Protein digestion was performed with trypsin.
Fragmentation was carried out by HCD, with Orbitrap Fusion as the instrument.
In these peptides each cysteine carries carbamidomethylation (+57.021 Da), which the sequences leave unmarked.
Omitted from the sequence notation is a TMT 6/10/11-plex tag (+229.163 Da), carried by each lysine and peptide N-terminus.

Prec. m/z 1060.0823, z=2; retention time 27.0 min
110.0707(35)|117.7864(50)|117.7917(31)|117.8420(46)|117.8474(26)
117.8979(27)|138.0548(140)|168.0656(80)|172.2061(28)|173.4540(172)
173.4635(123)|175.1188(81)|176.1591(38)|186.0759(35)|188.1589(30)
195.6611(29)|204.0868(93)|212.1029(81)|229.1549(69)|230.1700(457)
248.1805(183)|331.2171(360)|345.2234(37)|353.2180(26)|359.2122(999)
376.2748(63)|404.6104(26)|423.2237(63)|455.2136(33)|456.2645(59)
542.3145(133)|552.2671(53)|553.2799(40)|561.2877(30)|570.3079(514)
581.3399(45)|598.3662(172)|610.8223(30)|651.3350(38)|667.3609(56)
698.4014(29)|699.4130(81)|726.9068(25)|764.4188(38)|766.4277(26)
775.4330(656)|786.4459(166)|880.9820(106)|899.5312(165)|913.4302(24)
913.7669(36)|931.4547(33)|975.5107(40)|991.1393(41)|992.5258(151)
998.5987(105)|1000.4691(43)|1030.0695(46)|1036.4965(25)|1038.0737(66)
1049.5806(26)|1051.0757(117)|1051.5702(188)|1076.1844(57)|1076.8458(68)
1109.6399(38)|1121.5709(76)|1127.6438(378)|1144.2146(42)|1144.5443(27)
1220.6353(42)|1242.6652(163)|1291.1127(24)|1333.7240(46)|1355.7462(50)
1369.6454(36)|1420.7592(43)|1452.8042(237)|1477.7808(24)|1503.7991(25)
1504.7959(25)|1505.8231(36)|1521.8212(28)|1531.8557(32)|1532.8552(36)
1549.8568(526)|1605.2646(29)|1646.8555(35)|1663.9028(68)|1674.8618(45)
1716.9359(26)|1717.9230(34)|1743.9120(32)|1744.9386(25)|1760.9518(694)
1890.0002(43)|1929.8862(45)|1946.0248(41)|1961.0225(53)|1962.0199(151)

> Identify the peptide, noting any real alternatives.
* EPNPPIDEVISTPGVVAR (confident, 99%)

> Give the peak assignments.
175.1188 y1 | 212.1029 internal-PN | 230.1700 tag ion | 331.2171 a1 | 345.2234 y3 | 353.2180 internal-PGVV | 359.2122 b1 | 423.2237 internal-PPID | 455.2136 internal-PIDE | 456.2645 b2 | 542.3145 a3 | 552.2671 internal-PPIDE | 553.2799 b3-NH3 | 570.3079 b3 | 581.3399 y6-NH3 | 598.3662 y6 | 651.3350 internal-PPIDEV | 667.3609 b4 | 699.4130 y7 | 726.9068 y14^2 | 764.4188 b5 | 766.4277 y15-H2O^2 | 775.4330 y15^2 | 786.4459 y8 | 880.9820 y17^2 | 899.5312 y9 | 992.5258 b7 | 998.5987 y10 | 1051.0757 parent-H2O^2 | 1051.5702 parent-NH3^2 | 1109.6399 y11-H2O | 1121.5709 b8 | 1127.6438 y11 | 1220.6353 b9 | 1242.6652 y12 | 1333.7240 b10 | 1355.7462 y13 | 1420.7592 b11 | 1452.8042 y14 | 1503.7991 b12-H2O | 1504.7959 b12-H2O 13C | 1531.8557 y15-H2O | 1532.8552 y15-H2O 13C | 1549.8568 y15 | 1663.9028 y16 | 1743.9120 y17-NH3 | 1760.9518 y17

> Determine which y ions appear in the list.
y1, y3, y6, y7, y8, y9, y10, y11, y12, y13, y14, y15, y16 and y17.

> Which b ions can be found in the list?
b1, b2, b3, b4, b5, b7, b8, b9, b10 and b11.